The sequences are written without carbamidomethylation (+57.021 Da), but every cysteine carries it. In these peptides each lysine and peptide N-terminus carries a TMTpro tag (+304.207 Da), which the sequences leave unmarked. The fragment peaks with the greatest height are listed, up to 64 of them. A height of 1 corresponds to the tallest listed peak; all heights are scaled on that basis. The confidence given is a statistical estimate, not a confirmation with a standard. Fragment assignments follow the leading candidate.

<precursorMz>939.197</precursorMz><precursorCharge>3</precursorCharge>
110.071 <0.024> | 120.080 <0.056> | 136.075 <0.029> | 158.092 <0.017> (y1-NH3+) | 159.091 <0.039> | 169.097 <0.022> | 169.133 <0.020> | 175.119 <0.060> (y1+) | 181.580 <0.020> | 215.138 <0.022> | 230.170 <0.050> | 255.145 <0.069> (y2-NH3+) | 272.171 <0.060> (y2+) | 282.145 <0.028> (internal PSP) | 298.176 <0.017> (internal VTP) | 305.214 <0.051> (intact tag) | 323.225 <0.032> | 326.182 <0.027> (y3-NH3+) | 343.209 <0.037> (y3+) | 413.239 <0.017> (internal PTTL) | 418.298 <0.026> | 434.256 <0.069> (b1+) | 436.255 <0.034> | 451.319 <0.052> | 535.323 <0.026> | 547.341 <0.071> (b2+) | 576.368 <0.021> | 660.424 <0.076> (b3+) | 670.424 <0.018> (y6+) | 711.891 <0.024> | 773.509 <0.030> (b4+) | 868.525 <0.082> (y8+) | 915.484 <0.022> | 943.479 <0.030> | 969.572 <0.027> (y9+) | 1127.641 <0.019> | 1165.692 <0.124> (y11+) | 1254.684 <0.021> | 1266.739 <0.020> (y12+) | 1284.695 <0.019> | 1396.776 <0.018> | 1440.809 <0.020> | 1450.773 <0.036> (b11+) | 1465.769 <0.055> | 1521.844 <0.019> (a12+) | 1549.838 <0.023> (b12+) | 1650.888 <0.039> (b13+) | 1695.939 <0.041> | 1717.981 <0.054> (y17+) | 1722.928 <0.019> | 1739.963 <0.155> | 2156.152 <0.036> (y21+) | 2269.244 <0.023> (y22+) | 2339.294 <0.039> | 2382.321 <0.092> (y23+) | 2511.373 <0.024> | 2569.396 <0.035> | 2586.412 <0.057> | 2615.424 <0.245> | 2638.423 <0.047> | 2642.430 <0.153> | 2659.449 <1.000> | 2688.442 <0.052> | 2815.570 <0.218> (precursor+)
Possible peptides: {"ELILSSEPSPAVTPVTPTTLIAPR and a sodium ion in place of a proton (+21.982 Da), position not fixed by the fragments": 0.90}
Protein match: Sorting nexin-2 (Snx2, Q9CWK8); Measured neutral mass: 2814.569 Da

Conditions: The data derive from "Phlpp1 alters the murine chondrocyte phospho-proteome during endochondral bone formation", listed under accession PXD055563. Species of origin: Mus musculus. Recorded for this sample: material: chondrocytes; extract: total protein (unenriched); fraction: 07. Protease for the digest: trypsin. The peptides were measured on Orbitrap Fusion Lumos.